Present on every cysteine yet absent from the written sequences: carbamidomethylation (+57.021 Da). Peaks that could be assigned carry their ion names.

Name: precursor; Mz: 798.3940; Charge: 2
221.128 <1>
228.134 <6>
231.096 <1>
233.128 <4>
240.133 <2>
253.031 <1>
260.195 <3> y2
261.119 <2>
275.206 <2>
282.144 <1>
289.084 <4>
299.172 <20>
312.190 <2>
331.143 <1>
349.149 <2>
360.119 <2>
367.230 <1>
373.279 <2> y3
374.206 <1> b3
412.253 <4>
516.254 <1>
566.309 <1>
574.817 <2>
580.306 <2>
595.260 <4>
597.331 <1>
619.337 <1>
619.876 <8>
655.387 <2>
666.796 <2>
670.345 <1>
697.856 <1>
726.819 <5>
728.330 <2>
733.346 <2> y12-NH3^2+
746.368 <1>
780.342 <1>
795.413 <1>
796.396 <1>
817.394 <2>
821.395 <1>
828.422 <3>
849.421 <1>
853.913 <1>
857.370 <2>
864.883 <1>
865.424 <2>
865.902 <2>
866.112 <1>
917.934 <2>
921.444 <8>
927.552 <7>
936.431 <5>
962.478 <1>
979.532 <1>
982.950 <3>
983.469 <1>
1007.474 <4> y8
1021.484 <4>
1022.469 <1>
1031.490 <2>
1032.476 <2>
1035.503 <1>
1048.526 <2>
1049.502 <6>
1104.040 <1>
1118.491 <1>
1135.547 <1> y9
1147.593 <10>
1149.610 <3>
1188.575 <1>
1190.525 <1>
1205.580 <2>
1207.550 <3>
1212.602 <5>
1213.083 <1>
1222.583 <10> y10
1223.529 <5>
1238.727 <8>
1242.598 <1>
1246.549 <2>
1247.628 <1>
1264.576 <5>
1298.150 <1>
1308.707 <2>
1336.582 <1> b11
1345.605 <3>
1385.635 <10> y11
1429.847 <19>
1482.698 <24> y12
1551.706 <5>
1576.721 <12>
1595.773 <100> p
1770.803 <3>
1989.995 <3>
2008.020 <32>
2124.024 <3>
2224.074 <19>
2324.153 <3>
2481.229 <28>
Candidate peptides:
1) LPYSQDEMMQIIK - probable
Monoisotopic mass: 1594.7735 Da
Backbone bonds with an ion: 7 of 12
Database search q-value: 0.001
Protein: RuvB-like helicase (NEMVEDRAFT_v1g186514, A7S760)
Organism: Nematostella vectensis
Observed mass: 1594.773 Da
Specificity: one end was not made by the enzyme
Stretches of unproven order: D6-Q10, I12-K13

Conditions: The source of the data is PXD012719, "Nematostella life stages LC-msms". Source organism: Nematostella vectensis. Protein cleavage by trypsin. Spectrometer: Q Exactive. These are deconvoluted peaks, so an ion of higher charge, the precursor included, can appear at its 1+ m/z.